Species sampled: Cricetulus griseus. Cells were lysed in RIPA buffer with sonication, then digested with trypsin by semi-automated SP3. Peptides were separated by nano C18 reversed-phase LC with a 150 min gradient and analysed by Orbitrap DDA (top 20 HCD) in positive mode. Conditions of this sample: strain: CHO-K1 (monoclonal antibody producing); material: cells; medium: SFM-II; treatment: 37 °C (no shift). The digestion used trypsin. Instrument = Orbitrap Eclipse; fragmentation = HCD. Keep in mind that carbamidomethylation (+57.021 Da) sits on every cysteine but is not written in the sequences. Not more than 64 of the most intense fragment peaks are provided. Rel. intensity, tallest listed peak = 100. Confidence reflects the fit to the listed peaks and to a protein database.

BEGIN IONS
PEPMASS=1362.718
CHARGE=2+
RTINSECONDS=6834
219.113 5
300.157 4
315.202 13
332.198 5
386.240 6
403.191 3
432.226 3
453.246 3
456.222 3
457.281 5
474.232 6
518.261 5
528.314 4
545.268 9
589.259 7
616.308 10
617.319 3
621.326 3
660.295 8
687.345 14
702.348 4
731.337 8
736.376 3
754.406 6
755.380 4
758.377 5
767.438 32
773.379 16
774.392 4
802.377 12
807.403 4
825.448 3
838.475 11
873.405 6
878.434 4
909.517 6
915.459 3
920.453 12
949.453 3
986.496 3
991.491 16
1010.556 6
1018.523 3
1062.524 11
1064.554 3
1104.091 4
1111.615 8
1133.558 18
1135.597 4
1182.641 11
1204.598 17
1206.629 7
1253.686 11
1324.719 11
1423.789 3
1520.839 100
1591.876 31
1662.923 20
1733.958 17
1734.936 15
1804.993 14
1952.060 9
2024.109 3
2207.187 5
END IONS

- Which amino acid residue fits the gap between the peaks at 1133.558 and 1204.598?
  gap=71.040; residue=alanine (A); residue mass=71.037

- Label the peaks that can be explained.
  y3 315.202; y4 386.240; y5 457.281; y6 528.314; y9 767.438; y10 838.475; y11 909.517; y12 1010.556; y13 1111.615; y14 1182.641; y15 1253.686; y16 1324.719; y17 1423.789; y18 1520.839; y19 1591.876; y20 1662.923; y21 1733.958; y22 1804.993; y23 1952.060; y26 2207.187; y26(2+) 1104.091; b2 219.113; b3 332.198; b5 518.261; b7 702.348; b8 773.379; b9 920.453; b10 991.491; b11 1062.524; b12 1133.558; b13 1204.598; b8-H2O 755.380; internal LAD 300.157; internal PAAAAA 453.246; internal PSAFA 474.232; internal PSAFAA 545.268

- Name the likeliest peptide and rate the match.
  AFLADPSAFAAAAPVAAATTAAPAAAAAPAK
Estimated confidence: high, 99%

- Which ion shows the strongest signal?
  mz=1520.839; ion=y18; description=the last 18 residues (PVAAATTAAPAAAAAPAK), charge 1+

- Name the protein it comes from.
  Translational activator GCN1-like protein (H671_4g13390, A0A061I4X0), residues 102 to 132; it is shared, with other genes numbering 2.

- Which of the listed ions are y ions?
  y3, y4, y5, y6, y9, y10, y11, y12, y13, y14, y15, y16, y17, y18, y19, y20, y21, y22, y23 and y26.

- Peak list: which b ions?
  b2, b3, b5, b7, b8, b9, b10, b11, b12 and b13.